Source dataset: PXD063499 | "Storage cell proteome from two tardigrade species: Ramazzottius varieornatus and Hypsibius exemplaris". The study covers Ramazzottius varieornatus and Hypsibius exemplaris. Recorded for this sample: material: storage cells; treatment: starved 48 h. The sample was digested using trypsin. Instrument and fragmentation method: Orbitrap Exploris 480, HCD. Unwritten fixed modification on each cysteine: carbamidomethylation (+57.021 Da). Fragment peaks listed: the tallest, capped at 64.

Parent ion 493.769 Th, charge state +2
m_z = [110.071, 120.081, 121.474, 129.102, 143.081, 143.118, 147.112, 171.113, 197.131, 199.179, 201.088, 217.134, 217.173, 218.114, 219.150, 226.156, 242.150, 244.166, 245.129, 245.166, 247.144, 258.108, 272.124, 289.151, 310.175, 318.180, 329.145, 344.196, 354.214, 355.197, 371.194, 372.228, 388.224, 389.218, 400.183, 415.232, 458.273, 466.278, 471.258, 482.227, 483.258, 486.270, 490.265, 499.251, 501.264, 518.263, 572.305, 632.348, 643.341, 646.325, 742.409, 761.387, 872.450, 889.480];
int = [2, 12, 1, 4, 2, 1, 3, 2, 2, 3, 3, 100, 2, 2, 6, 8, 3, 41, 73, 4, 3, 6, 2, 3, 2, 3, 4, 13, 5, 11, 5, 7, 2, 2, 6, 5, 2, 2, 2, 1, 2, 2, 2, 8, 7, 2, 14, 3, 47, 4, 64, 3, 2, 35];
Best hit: PFVAAEQPK
Probability: 0.99
PTMs: none | Calculated mass: 985.5233 Da | Measured neutral mass: 985.523 Da
Annotation:
120.081,imm F
129.102,y1-H2O
143.081,int. AA
143.118,int. VA-CO
147.112,y1
171.113,int. VA
201.088,int. AE
217.134,a2
219.150,int. FV-CO
226.156,y2-H2O
242.150,int. VAA
244.166,y2
245.129,b2
247.144,int. FV
258.108,int. EQ
272.124,int. AAE
318.180,int. FVA
329.145,int. AEQ
344.196,b3
354.214,y3-H2O
355.197,y3-NH3
371.194,int. VAAE
372.228,y3
389.218,int. FVAA
400.183,int. AAEQ
415.232,b4
458.273,a5
483.258,y4-H2O
486.270,b5
501.264,y4
572.305,y5
643.341,y6
742.409,y7
872.450,y8-NH3
889.480,y8